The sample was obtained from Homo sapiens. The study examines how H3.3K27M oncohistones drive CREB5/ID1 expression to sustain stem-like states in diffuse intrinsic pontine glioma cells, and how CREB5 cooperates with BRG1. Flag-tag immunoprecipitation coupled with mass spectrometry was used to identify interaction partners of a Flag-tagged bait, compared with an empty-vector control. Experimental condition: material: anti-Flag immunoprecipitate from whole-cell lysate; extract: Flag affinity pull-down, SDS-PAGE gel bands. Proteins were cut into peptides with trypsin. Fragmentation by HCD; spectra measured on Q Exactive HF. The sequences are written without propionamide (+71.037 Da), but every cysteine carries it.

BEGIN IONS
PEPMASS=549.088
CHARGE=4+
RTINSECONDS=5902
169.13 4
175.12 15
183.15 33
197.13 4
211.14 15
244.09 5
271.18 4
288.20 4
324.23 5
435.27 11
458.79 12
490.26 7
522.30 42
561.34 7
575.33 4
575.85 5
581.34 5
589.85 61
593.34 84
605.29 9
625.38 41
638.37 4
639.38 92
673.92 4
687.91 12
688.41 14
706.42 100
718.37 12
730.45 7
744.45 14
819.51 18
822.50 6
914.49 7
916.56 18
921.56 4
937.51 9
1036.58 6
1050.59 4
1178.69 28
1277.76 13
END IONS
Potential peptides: {"KIDLRPVLGEGVPILASFLR": "secure, 99%"}
Modified residues: none
Chemical formula: C102H173N27O26
Intensity explained: 83%
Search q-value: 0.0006
Taxon: Homo sapiens
Order not fixed by the main ion series: K1-E10
Fragment annotation:
706.42 y6+
639.38 b12++
593.34 y5+
589.85 b11++
522.30 y4+
183.15 internal-PI-CO
1178.69 b11+
916.56 y8+
819.51 y7+
211.14 internal-PI
175.12 y1+
744.45 b14++
688.41 y6-H2O+
1277.76 b12+
687.91 b13++
458.79 y8++
435.27 y3+
561.34 b10++
581.34 b11-NH3++
244.09 internal-GEG
324.23 internal-PIL
169.13 internal-PV-CO
288.20 y2+
271.18 y2-NH3+
575.33 y5-H2O+
197.13 internal-PV